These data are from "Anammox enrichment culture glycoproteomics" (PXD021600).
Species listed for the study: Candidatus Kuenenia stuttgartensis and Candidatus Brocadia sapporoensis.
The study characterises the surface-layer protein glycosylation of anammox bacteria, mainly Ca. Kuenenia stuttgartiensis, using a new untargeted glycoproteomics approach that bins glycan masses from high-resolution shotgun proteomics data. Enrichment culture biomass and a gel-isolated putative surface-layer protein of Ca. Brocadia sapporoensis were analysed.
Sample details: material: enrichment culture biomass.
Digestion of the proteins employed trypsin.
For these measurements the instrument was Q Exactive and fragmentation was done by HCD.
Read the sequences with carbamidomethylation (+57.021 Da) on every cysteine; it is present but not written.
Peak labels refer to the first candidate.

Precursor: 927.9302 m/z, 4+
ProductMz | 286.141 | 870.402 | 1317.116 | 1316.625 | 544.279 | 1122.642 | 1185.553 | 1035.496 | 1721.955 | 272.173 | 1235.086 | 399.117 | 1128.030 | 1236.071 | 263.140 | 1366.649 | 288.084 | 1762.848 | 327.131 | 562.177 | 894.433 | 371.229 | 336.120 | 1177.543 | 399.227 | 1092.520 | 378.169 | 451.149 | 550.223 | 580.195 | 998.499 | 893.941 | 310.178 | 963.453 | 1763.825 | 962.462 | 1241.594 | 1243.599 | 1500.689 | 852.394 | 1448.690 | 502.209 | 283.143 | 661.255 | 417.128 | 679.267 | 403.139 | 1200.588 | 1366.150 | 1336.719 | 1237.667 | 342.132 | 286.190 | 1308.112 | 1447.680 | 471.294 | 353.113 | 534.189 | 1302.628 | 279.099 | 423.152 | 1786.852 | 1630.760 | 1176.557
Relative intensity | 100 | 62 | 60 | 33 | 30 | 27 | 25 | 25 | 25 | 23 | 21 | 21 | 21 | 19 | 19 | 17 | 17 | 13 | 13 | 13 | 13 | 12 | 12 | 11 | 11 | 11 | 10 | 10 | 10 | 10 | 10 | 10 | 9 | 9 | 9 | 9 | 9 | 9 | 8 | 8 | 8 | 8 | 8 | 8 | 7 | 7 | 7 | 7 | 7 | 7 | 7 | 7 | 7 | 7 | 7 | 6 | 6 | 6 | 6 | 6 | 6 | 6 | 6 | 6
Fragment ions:
mz,ion
286.141,b3
870.402,y7
1317.116,y22++ M+1
1316.625,y22++
544.279,y4
1185.553,y20++
1035.496,y17++
1235.086,y21++
1128.030,y19++
263.140,internal YV
1366.649,y23++ M+1
288.084,internal DGD
327.131,internal PND
371.229,a4
336.120,internal GDY
399.227,b4
1092.520,y18++
378.169,y6-H2O++
451.149,internal DGDY
998.499,y8
893.941,y14++
310.178,y2
1241.594,y10
852.394,y7-H2O
283.143,internal ANP
417.128,internal EDGD
1366.150,y23++
1308.112,y22-NH3++
1447.680,y24++
279.099,internal DY
1786.852,y14
1630.760,y13
1176.557,y20-H2O++
Sequence: DLGIEDGDYVYVDANPADRPYEGWKPNDSFYK
Certainty: high
Competing matches: none
Mass error: +6.1 ppm; Explained intensity: 65%; Protein: Nitrite oxidoreductase subunit A (narG, Q1PZD8); Protein positions: 966-997; Order taken from the database: D1-G3, E5-D8, P16-D18, P20-E22, G23-W24, P26-D28, S29-F30, Y31-K32